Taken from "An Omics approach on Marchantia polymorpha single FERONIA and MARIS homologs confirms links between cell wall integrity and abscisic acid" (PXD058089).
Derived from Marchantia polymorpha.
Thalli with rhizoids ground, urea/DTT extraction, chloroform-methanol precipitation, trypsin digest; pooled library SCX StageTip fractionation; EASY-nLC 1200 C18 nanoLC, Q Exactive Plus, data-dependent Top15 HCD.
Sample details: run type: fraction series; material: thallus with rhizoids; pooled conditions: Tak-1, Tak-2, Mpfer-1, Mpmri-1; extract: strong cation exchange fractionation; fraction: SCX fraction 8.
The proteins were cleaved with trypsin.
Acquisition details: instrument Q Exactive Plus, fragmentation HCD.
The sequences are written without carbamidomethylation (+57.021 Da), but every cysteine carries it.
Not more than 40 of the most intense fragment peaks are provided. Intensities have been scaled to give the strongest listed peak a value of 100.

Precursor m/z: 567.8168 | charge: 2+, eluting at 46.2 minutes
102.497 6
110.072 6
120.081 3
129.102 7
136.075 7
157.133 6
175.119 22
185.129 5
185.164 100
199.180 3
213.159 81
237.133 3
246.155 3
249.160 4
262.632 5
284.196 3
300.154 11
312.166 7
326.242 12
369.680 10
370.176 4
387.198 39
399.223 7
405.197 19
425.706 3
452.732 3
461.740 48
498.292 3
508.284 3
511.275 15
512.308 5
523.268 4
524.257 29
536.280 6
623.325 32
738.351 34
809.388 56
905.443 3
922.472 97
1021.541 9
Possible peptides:
- IVLADVHPDR (firm)
Mods: none
Calculated mass: 1133.6193 Da
Precursor error: -0.2 ppm
Intensity explained: 92%
Bond coverage: 8 of 9
Organism: Marchantia polymorpha
Observed mass: 1133.619 Da
Order not shown by the fragments: P8-D9
Interpreted peaks: immonium H at 110.072, int LA-CO at 157.133, y1 at 175.119, int LA at 185.129, a2 at 185.164, b2 at 213.159, int VH at 237.133, int VLA at 284.196, int LAD at 300.154, y5++ at 312.166, b3 at 326.242, y6++ at 369.680, y3 at 387.198, int VLAD at 399.223, y7++ at 405.197, y8-H2O++ at 452.732, y8++ at 461.740, y9++ at 511.275, b5 at 512.308, y4 at 524.257, y5 at 623.325, y6 at 738.351, y7 at 809.388, y8-NH3 at 905.443, y8 at 922.472, y9 at 1021.541